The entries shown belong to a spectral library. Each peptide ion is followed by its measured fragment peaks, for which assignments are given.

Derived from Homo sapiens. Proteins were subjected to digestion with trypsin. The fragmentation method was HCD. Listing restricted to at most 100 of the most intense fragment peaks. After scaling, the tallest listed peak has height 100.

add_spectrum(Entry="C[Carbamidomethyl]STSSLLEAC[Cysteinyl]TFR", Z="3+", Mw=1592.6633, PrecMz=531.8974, productMz=np.array([1364.670, 958.412, 855.359, 847.323, 845.329, 827.317, 758.304, 716.286, 708.313, 645.248, 636.268, 618.256, 608.275, 600.246, 582.234, 561.290, 558.213, 505.173, 503.293, 489.275, 487.163, 476.244, 469.146, 448.219, 440.214, 423.233, 402.249, 349.118, 343.147, 333.189, 331.109, 322.190, 311.675, 302.516, 302.482, 270.148, 258.108, 251.104, 248.071, 243.135, 241.133, 237.629, 230.060, 220.076, 215.141, 203.082, 203.049]), abundance=np.array([6, 26, 6, 7, 100, 22, 7, 81, 10, 41, 6, 14, 6, 21, 9, 6, 7, 20, 6, 9, 13, 6, 7, 6, 7, 25, 7, 8, 6, 7, 9, 12, 7, 10, 6, 9, 5, 23, 14, 8, 5, 6, 6, 9, 13, 8, 6]), ion=["", "y7", "", "", "y6", "y6-H2O", "", "y5", "y12-H2O++", "y4", "b6", "b6-H2O", "a6", "", "", "", "", "b5-H2O", "", "", "", "", "", "", "", "y3", "", "b3", "", "", "b3-H2O", "y2", "", "", "", "", "", "", "b2", "internal LE", "", "", "b2-H2O", "a2", "internal LE-CO", "", ""])
Assignment confidence: 0.90